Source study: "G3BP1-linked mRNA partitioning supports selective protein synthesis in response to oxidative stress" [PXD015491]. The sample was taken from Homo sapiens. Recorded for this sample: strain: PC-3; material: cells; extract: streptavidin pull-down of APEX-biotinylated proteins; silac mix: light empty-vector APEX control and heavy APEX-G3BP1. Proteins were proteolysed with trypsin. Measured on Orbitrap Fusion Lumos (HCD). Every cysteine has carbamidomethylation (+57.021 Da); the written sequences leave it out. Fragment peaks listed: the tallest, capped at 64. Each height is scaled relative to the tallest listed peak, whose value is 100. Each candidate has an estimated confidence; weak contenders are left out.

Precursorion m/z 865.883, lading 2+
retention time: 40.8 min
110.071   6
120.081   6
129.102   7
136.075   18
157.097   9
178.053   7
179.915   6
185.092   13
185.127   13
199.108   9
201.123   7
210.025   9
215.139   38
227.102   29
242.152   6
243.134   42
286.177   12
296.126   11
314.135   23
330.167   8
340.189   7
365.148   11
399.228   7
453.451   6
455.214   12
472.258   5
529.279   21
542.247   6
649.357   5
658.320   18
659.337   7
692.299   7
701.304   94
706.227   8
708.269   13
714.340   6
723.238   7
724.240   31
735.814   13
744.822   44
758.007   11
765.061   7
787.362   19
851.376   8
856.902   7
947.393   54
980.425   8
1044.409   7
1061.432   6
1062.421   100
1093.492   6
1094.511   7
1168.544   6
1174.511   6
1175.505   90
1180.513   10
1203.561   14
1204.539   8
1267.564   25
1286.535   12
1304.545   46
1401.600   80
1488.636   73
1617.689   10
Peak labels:
185.127,y1
286.177,y2
472.258,y3
529.279,y4
658.320,y5
787.362,y6
947.393,y7
1062.421,y8
1175.505,y9
1304.545,y10
1401.600,y11
701.304,y11++
1488.636,y12
744.822,y12++
1617.689,y13
243.134,b2
330.167,b3
1044.409,y8-H2O
1286.535,y10-H2O
692.299,y11-H2O++
735.814,y12-H2O++
215.139,a2
157.097,internal-SP-CO
185.092,internal-SP
199.108,internal-PE-CO
227.102,internal-PE
296.126,internal-ESP-H2O
314.135,internal-ESP
340.189,internal-PEL
455.214,internal-PELD
Match: IESPELDCEEGWTR[Label:13C(6)15N(4)]
Posterior probability: 99%
Elemental formula: C66[13C]6H109N15[15N]4O28S | Monoisotopic mass: 1729.7493 Da | Share of listed intensity explained: 75% | Bond coverage: 13 of 13 | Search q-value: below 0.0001 | Protein match: Interferon-induced protein with tetratricopeptide repeats 2 (IFIT2, P09913) | Protein positions: 133-146 | Order taken from the database: none